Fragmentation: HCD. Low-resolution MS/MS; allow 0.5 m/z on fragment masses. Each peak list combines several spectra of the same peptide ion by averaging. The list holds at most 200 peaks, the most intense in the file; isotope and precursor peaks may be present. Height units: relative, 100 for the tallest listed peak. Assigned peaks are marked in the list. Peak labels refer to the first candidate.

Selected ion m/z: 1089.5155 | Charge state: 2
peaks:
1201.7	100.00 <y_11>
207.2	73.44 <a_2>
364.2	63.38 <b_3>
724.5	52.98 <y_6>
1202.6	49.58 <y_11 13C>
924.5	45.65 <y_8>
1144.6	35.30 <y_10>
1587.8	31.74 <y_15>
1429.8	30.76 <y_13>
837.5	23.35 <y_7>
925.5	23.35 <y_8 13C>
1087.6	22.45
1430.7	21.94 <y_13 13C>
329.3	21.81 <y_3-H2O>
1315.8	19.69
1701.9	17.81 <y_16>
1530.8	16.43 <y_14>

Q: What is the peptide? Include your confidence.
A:
#1 AYELNGTDLGGYSLYVDEAK (confidence 99%)

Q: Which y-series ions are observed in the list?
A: y6, y7, y8, y10, y11, y13, y14, y15 and y16.

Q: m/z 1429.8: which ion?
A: That's y_13 at m/z 1429.8, in other words the last 13 residues (DLGGYSLYVDEAK), charge 1+.

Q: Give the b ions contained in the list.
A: b3.

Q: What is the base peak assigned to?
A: It is y_11 at m/z 1201.7: the last 11 residues (GGYSLYVDEAK), charge 1+.